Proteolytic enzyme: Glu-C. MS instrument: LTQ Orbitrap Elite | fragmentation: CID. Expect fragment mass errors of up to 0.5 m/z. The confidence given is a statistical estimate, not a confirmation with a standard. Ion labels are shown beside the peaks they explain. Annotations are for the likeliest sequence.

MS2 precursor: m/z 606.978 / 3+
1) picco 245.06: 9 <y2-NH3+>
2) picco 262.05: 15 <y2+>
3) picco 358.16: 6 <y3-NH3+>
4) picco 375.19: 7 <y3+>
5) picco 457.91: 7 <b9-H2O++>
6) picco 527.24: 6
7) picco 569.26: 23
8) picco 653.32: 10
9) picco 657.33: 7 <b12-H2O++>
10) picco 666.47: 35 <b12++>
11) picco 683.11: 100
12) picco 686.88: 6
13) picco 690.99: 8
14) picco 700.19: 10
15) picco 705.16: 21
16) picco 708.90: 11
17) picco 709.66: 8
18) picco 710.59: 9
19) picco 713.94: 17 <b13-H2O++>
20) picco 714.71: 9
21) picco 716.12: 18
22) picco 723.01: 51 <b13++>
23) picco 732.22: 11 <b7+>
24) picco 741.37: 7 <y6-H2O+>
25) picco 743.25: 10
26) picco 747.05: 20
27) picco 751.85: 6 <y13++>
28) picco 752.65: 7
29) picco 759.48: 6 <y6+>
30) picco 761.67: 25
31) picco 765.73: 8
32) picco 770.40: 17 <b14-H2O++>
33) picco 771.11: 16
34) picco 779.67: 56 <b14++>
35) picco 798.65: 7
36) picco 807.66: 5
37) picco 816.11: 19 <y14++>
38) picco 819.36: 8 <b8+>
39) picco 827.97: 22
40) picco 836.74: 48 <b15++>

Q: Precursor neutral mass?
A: Using (m/z − 1.00728) × 3, the mass is 1817.912 Da.

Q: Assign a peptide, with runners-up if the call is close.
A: STQSSLQSLQRDILNE, probability 99%

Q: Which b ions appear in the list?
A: b7, b8, b12, b13, b14 and b15.

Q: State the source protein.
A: Sporulation-specific protein 15 (spo15, Q10411), residues 508 to 523.

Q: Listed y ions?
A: y2, y3, y6, y13 and y14.